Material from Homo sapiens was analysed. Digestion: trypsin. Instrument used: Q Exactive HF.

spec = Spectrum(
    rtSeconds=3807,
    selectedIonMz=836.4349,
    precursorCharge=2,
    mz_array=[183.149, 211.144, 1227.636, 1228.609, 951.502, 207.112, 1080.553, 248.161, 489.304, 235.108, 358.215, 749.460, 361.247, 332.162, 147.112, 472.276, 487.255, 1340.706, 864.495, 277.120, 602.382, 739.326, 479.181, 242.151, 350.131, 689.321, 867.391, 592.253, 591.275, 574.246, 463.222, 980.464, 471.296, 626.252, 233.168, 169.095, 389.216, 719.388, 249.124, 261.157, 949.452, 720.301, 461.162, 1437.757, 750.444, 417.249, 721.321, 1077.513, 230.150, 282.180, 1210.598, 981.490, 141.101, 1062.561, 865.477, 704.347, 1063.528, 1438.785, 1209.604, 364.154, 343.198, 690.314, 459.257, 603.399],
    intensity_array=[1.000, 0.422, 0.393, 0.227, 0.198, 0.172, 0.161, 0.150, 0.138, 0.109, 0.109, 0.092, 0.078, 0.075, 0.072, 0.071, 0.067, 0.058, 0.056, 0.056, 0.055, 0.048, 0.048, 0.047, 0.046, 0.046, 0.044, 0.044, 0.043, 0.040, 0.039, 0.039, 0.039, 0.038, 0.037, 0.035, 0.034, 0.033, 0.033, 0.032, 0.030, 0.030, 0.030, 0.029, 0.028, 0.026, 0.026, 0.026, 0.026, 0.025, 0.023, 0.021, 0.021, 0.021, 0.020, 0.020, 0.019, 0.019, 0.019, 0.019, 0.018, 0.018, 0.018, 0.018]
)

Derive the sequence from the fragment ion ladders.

With a charge of 2+, the precursor at m/z 836.4349 amounts to 1670.855 Da as a neutral molecule.

y series from the C-terminal end, starting value H2O + H+ (19.018):
y1 147.112: +128.094 = K
y2 248.161: +101.049 = T
y3 361.247: +113.086 = L/I
y4 489.304: +128.057 = Q
y5 602.382: +113.078 = L/I
y6 749.460: +147.078 = F
y7 864.495: +115.035 = D
y9 1080.553: +216.058 = possibly D + T, or E + S (order not shown)
y10 1227.636: +147.083 = F
y11 1340.706: +113.070 = L/I
y12 1437.757: +97.051 = P
How far from the last y ion to MH+? 234.11 = possibly A + Y, or F + S, or H + P (order not shown)

From the N-terminus, the b series, with one proton (1.007) as its origin:
b2 235.108: +234.101 = possibly A + Y, or F + S, or H + P (order not shown)
b3 332.162: +97.054 = P

That gives [234.101]PLF[216.058]DFLQLTK; these steps do not settle the rest. Read L as L or I.

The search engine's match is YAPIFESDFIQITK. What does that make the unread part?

234.101 = YA (calculated 234.100)
216.058 = ES (calculated 216.075)
Whole peptide: calculated 1670.856 Da, measured 1670.855.

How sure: firm
Assignments: {"141.101": "int(AP-CO)", "147.112": "y1", "169.095": "int(AP)", "183.149": "int(PI-CO)", "207.112": "a2", "211.144": "int(PI)", "230.150": "y2-H2O", "235.108": "b2", "242.151": "int(IQ)", "248.161": "y2", "249.124": "int(FE-CO)", "277.120": "int(FE)", "282.180": "int(API)", "332.162": "b3", "343.198": "int(QIT)", "358.215": "int(PIF)", "361.247": "y3", "364.154": "int(FES)", "463.222": "int(SDFI)", "471.296": "y4-H2O", "472.276": "y4-NH3", "479.181": "int(FESD)", "487.255": "int(PIFE)", "489.304": "y4", "602.382": "y5", "719.388": "y12++", "749.460": "y6", "864.495": "y7", "951.502": "y8", "1062.561": "y9-H2O", "1063.528": "y9-NH3", "1080.553": "y9", "1209.604": "y10-H2O", "1210.598": "y10-NH3", "1227.636": "y10", "1340.706": "y11", "1437.757": "y12"}